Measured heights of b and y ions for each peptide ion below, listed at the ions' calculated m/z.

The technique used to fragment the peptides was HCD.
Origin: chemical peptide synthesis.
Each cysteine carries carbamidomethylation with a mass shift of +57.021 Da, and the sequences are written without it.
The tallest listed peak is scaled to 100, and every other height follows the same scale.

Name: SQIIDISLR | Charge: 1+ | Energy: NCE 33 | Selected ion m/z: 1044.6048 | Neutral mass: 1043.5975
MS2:
175.119 [25] [y1+]; 216.098 [21] [b2+]; 288.203 [3] [y2+];
329.182 [23] [b3+]; 375.235 [10] [y3+]; 442.266 [6] [b4+];
488.319 [100] [y4+]; 557.293 [20] [b5+]; 603.346 [6] [y5+];
670.377 [5] [b6+]; 757.409 [3] [b7+]; 829.514 [3] [y7+]

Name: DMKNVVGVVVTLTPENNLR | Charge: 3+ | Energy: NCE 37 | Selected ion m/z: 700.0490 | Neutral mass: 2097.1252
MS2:
175.119 [19] [y1+]; 288.203 [4] [y2+]; 371.696 [15] [y6++];
372.689 [5] [b7++]; 375.170 [4] [b3+]; 402.246 [5] [y3+];
422.220 [9] [y7++]; 422.223 [9] [b8++]; 471.758 [3] [b9++];
489.213 [5] [b4+]; 516.289 [14] [y4+]; 571.816 [2] [b11++];
588.281 [10] [b5+]; 645.331 [13] [y5+]; 687.349 [11] [b6+];
742.384 [100] [y6+]; 744.371 [32] [b7+]; 843.432 [83] [y7+];
843.439 [83] [b8+]; 862.489 [3] [y16++]; 942.508 [16] [b9+];
956.516 [20] [y8+]; 1041.576 [3] [b10+]; 1057.564 [29] [y9+];
1156.632 [9] [y10+]; 1723.970 [2] [y16+]

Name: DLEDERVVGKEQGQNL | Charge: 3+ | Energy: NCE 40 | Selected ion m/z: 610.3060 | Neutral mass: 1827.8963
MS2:
132.102 [33] [y1+]; 229.118 [100] [b2+]; 246.145 [29] [y2+];
358.161 [6] [b3+]; 473.188 [4] [b4+]; 678.865 [10] [y12++];
699.847 [4] [b12++]; 728.357 [46] [b13++]; 758.332 [35] [b6+];
792.387 [12] [b14++]; 800.900 [7] [y14++]; 857.400 [16] [b7+];
873.442 [7] [y8+]; 956.468 [23] [b8+]; 1013.490 [16] [b9+];
1141.585 [10] [b10+]; 1270.627 [4] [b11+]

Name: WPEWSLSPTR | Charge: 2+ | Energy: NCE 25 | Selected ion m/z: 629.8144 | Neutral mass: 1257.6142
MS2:
175.119 [4] [y1+]; 284.139 [14] [b2+]; 373.219 [27] [y3+];
413.182 [23] [b3+]; 460.251 [47] [y4+]; 488.248 [3] [y8++];
536.775 [100] [y9++]; 573.336 [26] [y5+]; 599.261 [8] [b4+];
660.367 [49] [y6+]; 686.293 [2] [b5+]; 799.377 [3] [b6+];
846.447 [49] [y7+]; 886.409 [1] [b7+]; 975.489 [44] [y8+];
1072.542 [54] [y9+]; 1084.510 [1] [b9+]

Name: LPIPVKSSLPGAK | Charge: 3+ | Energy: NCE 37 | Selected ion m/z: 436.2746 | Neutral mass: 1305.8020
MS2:
147.113 [12] [y1+]; 186.616 [2] [y4++]; 211.144 [36] [b2+];
218.150 [8] [y2+]; 275.171 [9] [y3+]; 324.228 [2] [b3+];
372.224 [100] [y4+]; 394.237 [16] [y8++]; 421.281 [1] [b4+];
443.771 [5] [y9++]; 485.308 [9] [y5+]; 492.298 [32] [y10++];
548.840 [3] [y11++]; 572.340 [12] [y6+]; 659.372 [48] [y7+];
787.467 [57] [y8+]; 886.536 [13] [y9+]; 983.588 [17] [y10+]

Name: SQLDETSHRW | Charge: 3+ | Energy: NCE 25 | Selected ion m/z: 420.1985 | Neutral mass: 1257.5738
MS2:
205.097 [1] [y1+]; 216.098 [27] [b2+]; 249.632 [1] [y3++];
293.148 [1] [y4++]; 329.182 [1] [b3+]; 343.672 [5] [y5++];
361.198 [5] [y2+]; 408.193 [12] [y6++]; 444.209 [1] [b4+];
465.707 [34] [y7++]; 498.257 [7] [y3+]; 522.249 [100] [y8++];
573.251 [1] [b5+]; 585.289 [12] [y4+]; 586.278 [6] [y9++];
686.337 [9] [y5+]; 815.379 [5] [y6+]; 930.406 [5] [y7+];
1043.490 [1] [y8+]

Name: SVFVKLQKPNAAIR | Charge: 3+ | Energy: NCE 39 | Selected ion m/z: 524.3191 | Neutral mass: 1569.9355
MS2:
175.119 [26] [y1+]; 187.108 [47] [b2+]; 288.203 [5] [y2+];
321.190 [15] [y6++]; 334.176 [24] [b3+]; 359.240 [8] [y3+];
385.238 [12] [y7++]; 430.277 [13] [y4+]; 433.245 [2] [b4+];
449.267 [3] [y8++]; 505.809 [11] [y9++]; 544.320 [17] [y5+];
561.340 [5] [b5+]; 569.856 [29] [y10++]; 619.391 [7] [y11++];
641.373 [100] [y6+]; 642.377 [23] [b12++]; 674.424 [2] [b6+];
692.925 [6] [y12++]; 742.459 [1] [y13++]; 769.468 [25] [y7+];
802.482 [1] [b7+]; 897.526 [23] [y8+]; 1010.611 [20] [y9+];
1138.705 [5] [y10+]